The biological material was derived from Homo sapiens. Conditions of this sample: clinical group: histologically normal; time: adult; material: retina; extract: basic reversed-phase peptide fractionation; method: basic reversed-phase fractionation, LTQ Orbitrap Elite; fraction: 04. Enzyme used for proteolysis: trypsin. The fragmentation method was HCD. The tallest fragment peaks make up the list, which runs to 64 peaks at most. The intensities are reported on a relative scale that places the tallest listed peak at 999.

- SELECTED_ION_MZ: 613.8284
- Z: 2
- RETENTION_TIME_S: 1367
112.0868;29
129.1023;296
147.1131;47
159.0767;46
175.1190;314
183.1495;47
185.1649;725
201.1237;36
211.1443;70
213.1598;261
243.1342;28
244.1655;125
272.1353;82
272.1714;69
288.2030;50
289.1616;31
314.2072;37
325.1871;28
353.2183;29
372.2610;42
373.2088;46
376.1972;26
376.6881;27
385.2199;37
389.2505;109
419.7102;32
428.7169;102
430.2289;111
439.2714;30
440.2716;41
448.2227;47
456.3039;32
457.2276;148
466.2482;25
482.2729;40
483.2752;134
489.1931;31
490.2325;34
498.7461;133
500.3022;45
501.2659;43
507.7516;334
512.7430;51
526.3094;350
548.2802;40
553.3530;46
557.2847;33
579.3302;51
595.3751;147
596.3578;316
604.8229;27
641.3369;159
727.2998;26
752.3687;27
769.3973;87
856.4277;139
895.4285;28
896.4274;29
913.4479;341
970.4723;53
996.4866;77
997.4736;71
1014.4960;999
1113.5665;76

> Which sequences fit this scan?
LVTGSQDHTLR [very high]

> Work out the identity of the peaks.
- 112.0868: Imm-R-NH3
- 159.0767: TG internal
- 175.1190: y1
- 185.1649: a2
- 201.1237: VT internal
- 213.1598: b2
- 288.2030: y2
- 314.2072: b3
- 353.2183: b4-H2O
- 376.1972: y6-H2O++
- 376.6881: y6-NH3++
- 389.2505: y3
- 419.7102: b8++
- 428.7169: y7++
- 448.2227: y8-H2O++
- 457.2276: y8++
- 498.7461: y9-H2O++
- 507.7516: y9++
- 526.3094: y4
- 548.2802: y10-H2O++
- 557.2847: y10++
- 604.8229: prec-H2O++
- 641.3369: y5
- 752.3687: y6-NH3
- 769.3973: y6
- 856.4277: y7
- 896.4274: y8-NH3
- 913.4479: y8
- 996.4866: y9-H2O
- 997.4736: y9-NH3
- 1014.4960: y9
- 1113.5665: y10

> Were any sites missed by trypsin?
Zero missed sites.

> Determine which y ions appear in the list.
y1, y2, y3, y4, y5, y6, y7, y8, y9 and y10.

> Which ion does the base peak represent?
The ion y9 accounts for m/z 1014.4960: the last 9 residues (TGSQDHTLR), charge 1+.

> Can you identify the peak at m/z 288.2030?
At m/z 288.2030: y2, corresponding to the last 2 residues (LR), charge 1+.